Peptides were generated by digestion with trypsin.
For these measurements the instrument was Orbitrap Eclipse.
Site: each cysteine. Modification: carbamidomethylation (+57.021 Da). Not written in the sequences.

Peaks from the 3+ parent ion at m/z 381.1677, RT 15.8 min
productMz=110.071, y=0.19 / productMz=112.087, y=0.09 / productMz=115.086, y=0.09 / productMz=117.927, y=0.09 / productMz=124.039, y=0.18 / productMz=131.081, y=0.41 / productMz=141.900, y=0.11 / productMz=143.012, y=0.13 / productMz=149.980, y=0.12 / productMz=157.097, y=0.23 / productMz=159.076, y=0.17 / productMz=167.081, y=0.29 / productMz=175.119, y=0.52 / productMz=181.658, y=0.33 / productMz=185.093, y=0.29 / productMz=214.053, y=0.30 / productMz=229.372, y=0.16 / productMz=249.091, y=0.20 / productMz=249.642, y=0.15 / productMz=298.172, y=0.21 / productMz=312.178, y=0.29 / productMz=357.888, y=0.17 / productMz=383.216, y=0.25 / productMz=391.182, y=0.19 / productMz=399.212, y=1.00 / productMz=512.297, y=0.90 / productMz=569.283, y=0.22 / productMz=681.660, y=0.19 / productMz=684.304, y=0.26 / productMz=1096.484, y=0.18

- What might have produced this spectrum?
  SASDPDADHAR [0.98]

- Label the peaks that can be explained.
  y1 175.119, a2 131.081, y6 684.304, y3 383.216, y5 569.283, imm H 110.071, y7 2+ 391.182, b2 159.076, imm R-NH3 112.087

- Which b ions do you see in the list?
  b2.

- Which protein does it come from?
  Copper-exporting P-type ATPase (ctpA, P9WPU1), residues 86 to 96.

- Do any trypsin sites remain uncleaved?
  No site was missed.

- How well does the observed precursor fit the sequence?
  Compared with the calculated m/z (381.1671), the error amounts to +1.5 ppm.